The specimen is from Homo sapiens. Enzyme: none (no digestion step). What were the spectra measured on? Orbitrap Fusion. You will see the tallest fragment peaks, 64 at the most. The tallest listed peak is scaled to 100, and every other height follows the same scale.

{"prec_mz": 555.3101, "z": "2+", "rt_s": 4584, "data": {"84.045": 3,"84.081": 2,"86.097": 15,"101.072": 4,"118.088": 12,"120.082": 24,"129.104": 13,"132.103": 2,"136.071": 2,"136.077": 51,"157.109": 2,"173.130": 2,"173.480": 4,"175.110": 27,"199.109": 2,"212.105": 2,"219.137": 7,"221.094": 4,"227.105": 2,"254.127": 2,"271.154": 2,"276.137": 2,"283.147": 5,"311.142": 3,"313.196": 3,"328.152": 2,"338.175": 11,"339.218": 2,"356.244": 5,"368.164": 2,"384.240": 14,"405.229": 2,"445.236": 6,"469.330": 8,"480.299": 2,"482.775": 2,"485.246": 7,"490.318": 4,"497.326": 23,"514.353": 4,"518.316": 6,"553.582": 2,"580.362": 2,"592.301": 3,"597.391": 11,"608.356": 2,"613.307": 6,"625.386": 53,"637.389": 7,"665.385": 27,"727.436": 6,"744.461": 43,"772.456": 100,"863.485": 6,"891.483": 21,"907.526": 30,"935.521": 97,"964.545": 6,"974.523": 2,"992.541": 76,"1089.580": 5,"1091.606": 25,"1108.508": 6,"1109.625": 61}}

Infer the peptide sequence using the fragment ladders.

Precursor m/z = 555.3101, charge = 2+, neutral mass = 1108.606 Da.

Starting from water plus a proton (19.018), the y series reads from the C-terminus:
y1 118.088: +99.070 = V
y2 175.110: +57.022 = G
y3 338.175: +163.065 = Y
y4 485.246: +147.071 = F
y5 613.307: +128.061 = Q
Gap between the last y ion and the whole peptide (MH+): 496.31 = an open gap

The b series goes from the N-terminus, and its starting value is a proton (1.007):
b2 271.154: +270.147 = a gap that could be N + R
b3 384.240: +113.086 = L/I
b4 497.326: +113.086 = L/I
b5 625.386: +128.060 = Q
b6 772.456: +147.070 = F
b7 935.521: +163.065 = Y
b8 992.541: +57.020 = G
MH+ - H2O - last b ion: 99.06 = V

Result: {270.147}LLQFYGV, incomplete where a mass is shown. Each L may be isoleucine.

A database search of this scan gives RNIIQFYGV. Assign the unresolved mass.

270.147 Da is RN, whose residues add up to 270.144.
The whole peptide comes to 1108.603 Da, against 1108.606 measured.

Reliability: very strong, 99%
Fragment matches: 118.088 [y1], 175.110 [y2], 338.175 [y3], 485.246 [y4], 613.307 [y5], 271.154 [b2], 384.240 [b3], 497.326 [b4], 625.386 [b5], 313.196 [b5 2+], 772.456 [b6], 935.521 [b7], 992.541 [b8], 254.127 [b2-NH3], 480.299 [b4-NH3], 608.356 [b5-NH3], 974.523 [b8-H2O], 356.244 [a3], 469.330 [a4], 597.391 [a5], 744.461 [a6], 907.526 [a7], 964.545 [a8], 1109.625 [prec], 221.094 [int. YG], 276.137 [int. QF], 283.147 [int. FY-CO], 311.142 [int. FY], 368.164 [int. FYG], 84.045 [imm(Q-NH3)], 86.097 [imm(L/I)], 101.072 [imm(Q)], 120.082 [imm(F)], 136.077 [imm(Y)]
Likely co-fragmented peptide: RTFIFPETV [z=2] - 219.137 [y2], 405.229 [b3], 445.236 [y4], 518.316 [b4], 592.301 [y5], 665.385 [b5], 891.483 [b7]